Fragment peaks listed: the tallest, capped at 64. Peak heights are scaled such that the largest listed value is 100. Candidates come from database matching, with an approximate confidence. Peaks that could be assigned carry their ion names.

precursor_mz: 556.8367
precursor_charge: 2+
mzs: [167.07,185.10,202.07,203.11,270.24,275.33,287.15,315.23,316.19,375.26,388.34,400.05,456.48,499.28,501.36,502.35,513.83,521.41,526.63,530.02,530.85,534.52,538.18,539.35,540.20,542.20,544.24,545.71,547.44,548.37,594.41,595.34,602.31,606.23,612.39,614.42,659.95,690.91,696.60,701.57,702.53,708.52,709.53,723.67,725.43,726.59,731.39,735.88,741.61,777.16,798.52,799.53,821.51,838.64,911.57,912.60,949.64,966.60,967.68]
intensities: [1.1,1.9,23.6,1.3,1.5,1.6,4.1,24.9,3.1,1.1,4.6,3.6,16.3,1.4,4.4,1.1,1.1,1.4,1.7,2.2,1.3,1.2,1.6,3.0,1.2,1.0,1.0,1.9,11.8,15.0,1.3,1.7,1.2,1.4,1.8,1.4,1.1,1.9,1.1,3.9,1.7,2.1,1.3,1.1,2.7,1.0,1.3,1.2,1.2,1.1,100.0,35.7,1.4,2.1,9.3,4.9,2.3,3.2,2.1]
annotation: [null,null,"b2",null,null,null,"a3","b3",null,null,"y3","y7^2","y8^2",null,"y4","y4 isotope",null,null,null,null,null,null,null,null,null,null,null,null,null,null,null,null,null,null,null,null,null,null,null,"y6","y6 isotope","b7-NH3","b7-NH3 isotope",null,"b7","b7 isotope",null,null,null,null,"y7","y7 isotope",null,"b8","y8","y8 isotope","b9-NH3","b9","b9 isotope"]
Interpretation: SNLPSLLLQK
ID confidence: 0.99
Modifications: none
Error: -1.1 ppm
Explained intensity: 76%
Bond coverage: 7 of 9
Observed mass: 1111.659 Da
Order taken from the database: S1-N2, S5-L6

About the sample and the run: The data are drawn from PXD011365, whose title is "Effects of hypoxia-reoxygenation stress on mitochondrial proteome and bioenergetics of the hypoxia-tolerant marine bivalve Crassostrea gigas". Source species: Magallana gigas. Conditions of this sample: material: gill mitochondria; extract: phosphoprotein-enriched mitochondrial proteins. Proteolysis: trypsin. Fragment m/z values are accurate only to about 0.5.